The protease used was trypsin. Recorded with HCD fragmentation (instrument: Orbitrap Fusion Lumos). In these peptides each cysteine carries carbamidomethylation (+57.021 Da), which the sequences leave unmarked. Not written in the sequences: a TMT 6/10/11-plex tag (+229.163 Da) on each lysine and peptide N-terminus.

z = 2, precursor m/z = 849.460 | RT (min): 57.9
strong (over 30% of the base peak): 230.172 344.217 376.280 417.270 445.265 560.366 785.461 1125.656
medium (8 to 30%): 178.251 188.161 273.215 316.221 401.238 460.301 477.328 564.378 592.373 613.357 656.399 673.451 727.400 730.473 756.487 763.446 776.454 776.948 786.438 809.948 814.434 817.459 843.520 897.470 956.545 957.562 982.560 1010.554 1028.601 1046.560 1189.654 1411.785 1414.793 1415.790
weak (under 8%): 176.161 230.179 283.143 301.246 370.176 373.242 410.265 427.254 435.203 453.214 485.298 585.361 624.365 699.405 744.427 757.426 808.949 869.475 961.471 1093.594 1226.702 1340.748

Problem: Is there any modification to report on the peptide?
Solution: Yes (oxidation on M7 and oxidation on M9).

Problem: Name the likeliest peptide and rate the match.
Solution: NTPANSM(+15.99)IM(+15.99)TK
Confidence: 99%

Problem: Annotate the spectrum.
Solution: 230.172 (intact tag); 283.143 (internal PAN); 316.221 (a1); 344.217 (b1); 370.176 (internal PANS); 376.280 (y1); 417.270 (a2); 427.254 (b2-18); 445.265 (b2); 460.301 (y2-17); 477.328 (y2); 560.366 (y3-64); 585.361 (a4); 613.357 (b4); 624.365 (y3); 673.451 (y4-64); 699.405 (a5); 727.400 (b5); 786.438 (a6); 814.434 (b6); 817.459 (p-64(2+)); 897.470 (b7-64); 961.471 (b7); 1010.554 (b8-64); 1189.654 (y9-64)

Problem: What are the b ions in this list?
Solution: b1, b2, b4, b5, b6 and b7.